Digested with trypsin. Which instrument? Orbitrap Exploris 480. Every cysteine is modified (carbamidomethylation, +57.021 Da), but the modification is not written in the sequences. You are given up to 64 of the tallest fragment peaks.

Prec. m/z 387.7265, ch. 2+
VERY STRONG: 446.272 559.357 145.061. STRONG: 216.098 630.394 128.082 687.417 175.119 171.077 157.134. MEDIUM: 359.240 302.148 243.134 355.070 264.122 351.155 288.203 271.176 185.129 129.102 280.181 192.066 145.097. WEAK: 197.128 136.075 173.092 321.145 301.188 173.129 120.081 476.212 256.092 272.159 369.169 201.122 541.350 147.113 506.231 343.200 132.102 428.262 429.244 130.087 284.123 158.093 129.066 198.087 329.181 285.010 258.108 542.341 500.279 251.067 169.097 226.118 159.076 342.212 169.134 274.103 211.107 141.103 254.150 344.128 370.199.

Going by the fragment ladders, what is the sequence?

For the precursor at m/z 387.7265 in charge state 2+, the neutral mass is 773.438 Da.

Beginning at water plus a proton (19.018), read the y ions from the C-terminus:
y1 175.119: +156.101 = R
y2 288.203: +113.084 = L/I
y3 359.240: +71.037 = A
y4 446.272: +87.032 = S
y5 559.357: +113.085 = L/I
y6 630.394: +71.037 = A
y7 687.417: +57.023 = G
From the final y ion to the whole peptide (MH+): 87.03 = S

The b ladder begins at 1.007 (a proton) and is read from the N-terminus:
b2 145.061: +144.054 = a gap, perhaps G + S
b3 216.098: +71.037 = A
b4 329.181: +113.083 = L/I

The spectrum matches SGALSAIR, whose calculated mass is 773.440 Da. The ladders do not distinguish L from I.

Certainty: very high, 99%
Interpreted peaks: int GA (129.066), b(2) (145.061), int AL-CO (157.134), y(1)-NH3 (158.093), int SA (159.076), int LS-CO (173.129), y(1) (175.119), int AL (185.129), b(3)-H2O (198.087), int LS (201.122), b(3) (216.098), int ALS-H2O (254.150), y(2)-NH3 (271.176), int ALS (272.159), y(5)²⁺ (280.181), y(2) (288.203), a(4) (301.188), b(4) (329.181), y(3)-NH3 (342.212), int ALSA (343.200), y(3) (359.240), y(4)-H2O (428.262), y(4)-NH3 (429.244), y(4) (446.272), y(5)-H2O (541.350), y(5) (559.357), y(6) (630.394), y(7) (687.417)